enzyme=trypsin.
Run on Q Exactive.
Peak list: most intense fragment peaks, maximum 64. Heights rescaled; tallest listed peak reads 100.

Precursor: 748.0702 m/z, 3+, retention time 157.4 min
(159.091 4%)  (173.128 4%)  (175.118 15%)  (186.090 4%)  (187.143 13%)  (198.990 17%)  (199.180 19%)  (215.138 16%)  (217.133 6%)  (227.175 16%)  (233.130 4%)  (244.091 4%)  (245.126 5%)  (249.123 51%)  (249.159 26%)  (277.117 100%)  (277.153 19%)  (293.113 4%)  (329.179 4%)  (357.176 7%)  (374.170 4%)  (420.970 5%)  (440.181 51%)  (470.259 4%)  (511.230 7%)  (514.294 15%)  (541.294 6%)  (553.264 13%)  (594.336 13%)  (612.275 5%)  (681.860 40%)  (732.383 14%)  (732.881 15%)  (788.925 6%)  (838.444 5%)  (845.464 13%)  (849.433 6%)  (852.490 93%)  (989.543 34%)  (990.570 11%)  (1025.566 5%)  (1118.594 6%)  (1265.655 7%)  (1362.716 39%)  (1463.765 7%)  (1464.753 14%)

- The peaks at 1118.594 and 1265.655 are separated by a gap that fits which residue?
  The observed gap, 147.061, agrees with the residue mass of phenylalanine (F), 147.068.

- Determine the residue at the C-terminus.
  R, arginine.

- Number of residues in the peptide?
  It has 18 residues.

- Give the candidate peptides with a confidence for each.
  FEYIIITPFEHPQLPLER - 99%

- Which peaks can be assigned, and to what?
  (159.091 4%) [none]  (173.128 4%) [none]  (175.118 15%) [y1]  (186.090 4%) [none]  (187.143 13%) [IT-CO internal]  (198.990 17%) [none]  (199.180 19%) [II-CO internal]  (215.138 16%) [IT internal]  (217.133 6%) [PF-CO internal]  (227.175 16%) [II internal]  (233.130 4%) [none]  (244.091 4%) [none]  (245.126 5%) [PF internal]  (249.123 51%) [a2]  (249.159 26%) [YI-CO internal]  (277.117 100%) [b2]  (277.153 19%) [YI internal]  (293.113 4%) [EY internal]  (329.179 4%) [none]  (357.176 7%) [none]  (374.170 4%) [PFE internal]  (420.970 5%) [none]  (440.181 51%) [b3]  (470.259 4%) [none]  (511.230 7%) [PFEH internal]  (514.294 15%) [y4]  (541.294 6%) [none]  (553.264 13%) [b4]  (594.336 13%) [none]  (612.275 5%) [none]  (681.860 40%) [y11 2+]  (732.383 14%) [y12 2+]  (732.881 15%) [y12 2+ isotope]  (788.925 6%) [y13 2+]  (838.444 5%) [none]  (845.464 13%) [y14 2+]  (849.433 6%) [none]  (852.490 93%) [y7]  (989.543 34%) [y8]  (990.570 11%) [none]  (1025.566 5%) [none]  (1118.594 6%) [y9]  (1265.655 7%) [y10]  (1362.716 39%) [y11]  (1463.765 7%) [y12]  (1464.753 14%) [none]

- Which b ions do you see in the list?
  b2, b3 and b4.

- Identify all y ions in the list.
  y1, y4, y7, y8, y9, y10, y11, y12, y13 and y14.

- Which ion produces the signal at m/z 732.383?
  The signal at m/z 732.383 corresponds to y12 2+, namely the last 12 residues (TPFEHPQLPLER), charge 2+.

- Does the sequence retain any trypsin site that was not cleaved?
  No, none.